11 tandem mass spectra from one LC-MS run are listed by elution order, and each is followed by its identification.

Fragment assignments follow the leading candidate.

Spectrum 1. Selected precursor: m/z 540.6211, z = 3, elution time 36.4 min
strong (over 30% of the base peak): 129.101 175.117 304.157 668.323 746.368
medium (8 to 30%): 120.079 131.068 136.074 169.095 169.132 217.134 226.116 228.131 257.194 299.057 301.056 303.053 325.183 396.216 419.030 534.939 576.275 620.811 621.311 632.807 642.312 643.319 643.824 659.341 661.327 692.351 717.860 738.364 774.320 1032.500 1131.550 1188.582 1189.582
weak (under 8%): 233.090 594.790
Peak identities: 120.079 = Imm-F, 169.095 = b2-NH3, 175.117 = y1, 228.131 = IN internal, 257.194 = a3, 304.157 = y2, 534.939 = precursor-NH3+++, 632.807 = y10++, 668.323 = y11++, 717.860 = y12++, 746.368 = y13++, 774.320 = y6-NH3
Proposed peptide: KGVAINFVTRDDER [99%]
Mods: none
Molecular formula: C69H114N22O23
Precursor mass error: -0.8 ppm
Explained intensity: 42%

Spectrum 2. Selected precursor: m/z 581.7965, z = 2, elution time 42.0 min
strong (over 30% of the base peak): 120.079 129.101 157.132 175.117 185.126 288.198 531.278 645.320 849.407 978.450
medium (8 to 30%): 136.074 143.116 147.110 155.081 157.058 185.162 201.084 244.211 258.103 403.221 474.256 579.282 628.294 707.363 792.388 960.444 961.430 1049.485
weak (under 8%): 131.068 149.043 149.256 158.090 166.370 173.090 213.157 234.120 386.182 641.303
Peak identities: 120.079 = Imm-F, 157.132 = a2, 158.090 = y1-NH3, 173.090 = AE-CO internal, 175.117 = y1, 185.126 = b2, 201.084 = AE internal, 258.103 = AEG internal, 288.198 = y2, 403.221 = y3, 474.256 = y4, 531.278 = y5, 628.294 = y6-NH3, 645.320 = y6, 792.388 = y7, 849.407 = y8, 960.444 = y9-H2O, 961.430 = y9-NH3, 978.450 = y9, 1049.485 = y10
Proposed peptide: LAEGFNGADLR [99%]
Mods: none
Molecular formula: C50H79N15O17
Precursor mass error: +0.5 ppm
Explained intensity: 79%

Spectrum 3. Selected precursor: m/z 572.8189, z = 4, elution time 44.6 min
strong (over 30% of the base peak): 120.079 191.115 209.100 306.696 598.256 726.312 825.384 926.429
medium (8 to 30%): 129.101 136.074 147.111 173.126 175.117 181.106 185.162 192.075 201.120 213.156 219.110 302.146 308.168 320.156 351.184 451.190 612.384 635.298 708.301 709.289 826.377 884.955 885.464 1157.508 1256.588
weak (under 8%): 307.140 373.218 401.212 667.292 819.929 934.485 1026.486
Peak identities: 175.117 = y1, 181.106 = a2, 209.100 = b2, 306.696 = y5++, 308.168 = b3, 612.384 = y5, 884.955 = y16++, 885.464 = y16++ isotope, 934.485 = y17++
Proposed peptide: AHVIVMGATNRPNSIDPALRR [90%]
Mods: none
Molecular formula: C97H166N34O28S
Precursor mass error: +5.8 ppm
Explained intensity: 30%
Another precursor seems to contribute: AFTVQFGSC(cam)K (2+, m/z 572.77): 147.111 = y1, 219.110 = b2, 307.140 = y2, 320.156 = b3, 451.190 = y4, 598.256 = y5, 726.312 = y6, 825.384 = y7, 926.429 = y8

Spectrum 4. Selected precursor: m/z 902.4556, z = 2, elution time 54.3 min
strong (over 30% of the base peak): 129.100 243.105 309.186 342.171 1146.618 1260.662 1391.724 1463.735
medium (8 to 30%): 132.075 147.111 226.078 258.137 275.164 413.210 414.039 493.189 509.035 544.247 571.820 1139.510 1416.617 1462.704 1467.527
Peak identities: 226.078 = b2-NH3, 243.105 = b2, 342.171 = b3, 413.210 = b4, 544.247 = b5, 1146.618 = y10, 1260.662 = y11, 1391.724 = y12, 1462.704 = y13
Proposed peptide: NQVAMNPVNTVFDAKR [90%]
Mods: none
Molecular formula: C77H126N24O24S
Precursor mass error: -7.3 ppm
Explained intensity: 49%

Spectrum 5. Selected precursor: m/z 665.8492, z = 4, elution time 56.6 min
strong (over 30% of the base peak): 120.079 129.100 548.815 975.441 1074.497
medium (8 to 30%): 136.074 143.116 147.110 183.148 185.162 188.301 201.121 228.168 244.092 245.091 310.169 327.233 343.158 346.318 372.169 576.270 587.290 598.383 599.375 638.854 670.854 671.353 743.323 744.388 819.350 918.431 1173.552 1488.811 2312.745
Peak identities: 120.079 = Imm-F, 129.100 = y1-H2O, 136.074 = Imm-Y, 147.110 = y1, 201.121 = IS internal, 228.168 = b2, 245.091 = PM(ox) internal, 310.169 = y2, 327.233 = b3, 343.158 = VNE internal, 548.815 = b11++, 576.270 = y4, 587.290 = y10++, 598.383 = b6, 670.854 = b13++, 671.353 = b13++ isotope, 744.388 = b14++, 819.350 = y6, 975.441 = y8, 1074.497 = y9
Proposed peptide: KVVISAPSKDAPM(ox)FVVGVNEHEYK [90%]
Mods: oxidation on M13
Molecular formula: C120H190N30O36S
Precursor mass error: -0.1 ppm
Explained intensity: 75%

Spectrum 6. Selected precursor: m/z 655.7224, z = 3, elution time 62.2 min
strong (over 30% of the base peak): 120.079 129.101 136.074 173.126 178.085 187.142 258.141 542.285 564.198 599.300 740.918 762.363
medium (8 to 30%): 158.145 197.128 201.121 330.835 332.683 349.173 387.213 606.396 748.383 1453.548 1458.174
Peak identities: 129.101 = y1-H2O, 136.074 = Imm-Y, 173.126 = a2, 201.121 = b2, 258.141 = b3, 542.285 = y6, 599.300 = y7, 740.918 = y15++, 762.363 = y8
Proposed peptide: SIGVKPPKGILLYGPPGSGK [90%]
Mods: none
Molecular formula: C92H153N23O24
Precursor mass error: -0.3 ppm
Explained intensity: 53%

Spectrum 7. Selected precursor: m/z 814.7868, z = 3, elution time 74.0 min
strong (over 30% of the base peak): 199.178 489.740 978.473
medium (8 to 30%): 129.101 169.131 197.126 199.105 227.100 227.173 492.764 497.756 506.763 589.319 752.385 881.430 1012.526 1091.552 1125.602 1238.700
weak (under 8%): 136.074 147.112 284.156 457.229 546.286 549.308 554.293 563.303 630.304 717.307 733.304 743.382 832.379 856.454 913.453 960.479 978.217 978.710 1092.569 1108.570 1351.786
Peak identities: 129.101 = y1-H2O, 136.074 = Imm-Y, 147.112 = y1, 169.131 = PV-CO internal, 197.126 = PV internal, 199.105 = PE-CO internal, 199.178 = a2, 227.100 = PE internal, 227.173 = b2, 284.156 = PVS internal, 489.740 = y9++, 546.286 = y10++, 589.319 = y6, 752.385 = y7, 881.430 = y8, 960.479 = y9-H2O, 978.473 = y9, 1091.552 = y10, 1108.570 = y21++, 1238.700 = b12, 1351.786 = b13
Proposed peptide: LIPVSVKEGDTVLLPEYGGTQVK [90%]
Mods: none
Molecular formula: C111H184N26O35
Precursor mass error: -1.3 ppm
Explained intensity: 69%

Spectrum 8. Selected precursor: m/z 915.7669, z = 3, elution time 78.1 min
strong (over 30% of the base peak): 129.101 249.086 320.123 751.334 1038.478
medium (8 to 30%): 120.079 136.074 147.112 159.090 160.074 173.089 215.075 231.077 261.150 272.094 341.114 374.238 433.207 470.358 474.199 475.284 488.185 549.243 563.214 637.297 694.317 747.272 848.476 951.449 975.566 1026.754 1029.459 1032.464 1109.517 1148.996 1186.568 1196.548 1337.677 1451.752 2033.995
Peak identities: 129.101 = y1-H2O, 147.112 = y1, 231.077 = b2-H2O, 249.086 = b2, 261.150 = y2, 320.123 = b3, 374.238 = y3, 433.207 = b4, 475.284 = y4, 975.566 = y9, 1337.677 = y12
Proposed peptide: M(ox)TAIEEMAGMDVLC(cam)SDKTGTLTLNK [90%]
Mods: oxidation on M1 and carbamidomethylation on C14
Molecular formula: C112H193N29O42S4
Precursor mass error: +1.7 ppm
Explained intensity: 36%

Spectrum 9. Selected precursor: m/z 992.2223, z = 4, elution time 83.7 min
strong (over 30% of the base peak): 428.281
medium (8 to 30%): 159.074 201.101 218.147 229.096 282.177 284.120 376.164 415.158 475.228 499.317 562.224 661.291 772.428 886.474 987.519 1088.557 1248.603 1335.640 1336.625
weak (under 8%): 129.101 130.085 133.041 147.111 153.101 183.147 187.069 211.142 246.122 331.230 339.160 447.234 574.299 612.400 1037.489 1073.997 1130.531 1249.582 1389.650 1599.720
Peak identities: 129.101 = y1-H2O, 130.085 = y1-NH3, 133.041 = Imm-C(cam), 147.111 = y1, 159.074 = a2, 183.147 = PL-CO internal, 187.069 = b2, 201.101 = PM-CO internal, 211.142 = PL internal, 218.147 = y2, 229.096 = PM internal, 282.177 = LAP internal, 284.120 = b3, 331.230 = y3, 376.164 = PMF internal, 415.158 = b4, 428.281 = y4, 475.228 = PMFV internal, 499.317 = y5, 562.224 = b5, 574.299 = PMFVV internal, 612.400 = y6, 661.291 = b6, 772.428 = y7, 886.474 = y8, 987.519 = y9, 1088.557 = y10, 1130.531 = b20++, 1248.603 = y11, 1335.640 = y12, 1389.650 = y13-NH3
Proposed peptide: DAPMFVVGVNEHEYKSDLDIVSNASC(cam)TTNC(cam)LAPLAK [99%]
Mods: carbamidomethylation on C26 and carbamidomethylation on C30
Molecular formula: C170H269N45O58S3
Precursor mass error: -1.1 ppm
Explained intensity: 89%

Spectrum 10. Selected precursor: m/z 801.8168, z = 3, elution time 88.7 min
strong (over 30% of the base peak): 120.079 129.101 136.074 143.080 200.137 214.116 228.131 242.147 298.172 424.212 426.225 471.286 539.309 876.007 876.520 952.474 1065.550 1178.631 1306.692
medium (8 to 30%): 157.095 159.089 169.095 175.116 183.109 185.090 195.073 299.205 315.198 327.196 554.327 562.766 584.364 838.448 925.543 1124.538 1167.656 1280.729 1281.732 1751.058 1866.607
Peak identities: 129.101 = y1-H2O, 143.080 = b2, 214.116 = b3, 242.147 = AVA internal, 298.172 = VPT internal, 299.205 = a4, 327.196 = b4, 424.212 = b5-NH3, 471.286 = y4, 554.327 = b6, 584.364 = y5, 876.007 = y18++, 925.543 = y19++, 1751.058 = y18
Proposed peptide: AAALNIVPTSTGAAKAVALVLPNLK [90%]
Mods: none
Molecular formula: C109H191N29O31
Precursor mass error: +1.0 ppm
Explained intensity: 40%

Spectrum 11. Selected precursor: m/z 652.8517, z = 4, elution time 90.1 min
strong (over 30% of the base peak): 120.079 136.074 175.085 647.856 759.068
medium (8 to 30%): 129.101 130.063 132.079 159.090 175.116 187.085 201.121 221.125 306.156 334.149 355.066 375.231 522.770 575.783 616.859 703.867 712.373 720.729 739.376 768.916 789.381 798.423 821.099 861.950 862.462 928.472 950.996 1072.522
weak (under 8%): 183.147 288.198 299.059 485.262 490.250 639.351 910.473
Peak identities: 120.079 = Imm-F, 159.090 = Imm-W, 175.116 = y1, 201.121 = LS internal, 306.156 = a2, 334.149 = b2, 375.231 = y3, 490.250 = y4, 647.856 = y12++, 703.867 = y13-NH3++, 712.373 = y13++, 720.729 = y19+++, 759.068 = y20+++, 768.916 = y14++, 821.099 = y21+++, 861.950 = y15++, 910.473 = y16++, 928.472 = y9, 1072.522 = b8
Proposed peptide: FWDLRAPWLEPLRGPNGLDLSR [90%]
Mods: none
Molecular formula: C121H182N34O31
Precursor mass error: +2.6 ppm
Explained intensity: 62%

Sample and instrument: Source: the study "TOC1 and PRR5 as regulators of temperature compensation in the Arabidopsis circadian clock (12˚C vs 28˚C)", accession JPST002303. Derived from Arabidopsis thaliana. Digestion of the proteins employed trypsin. Mass spectrometer: Orbitrap Exploris 480. Fragmentation method: HCD.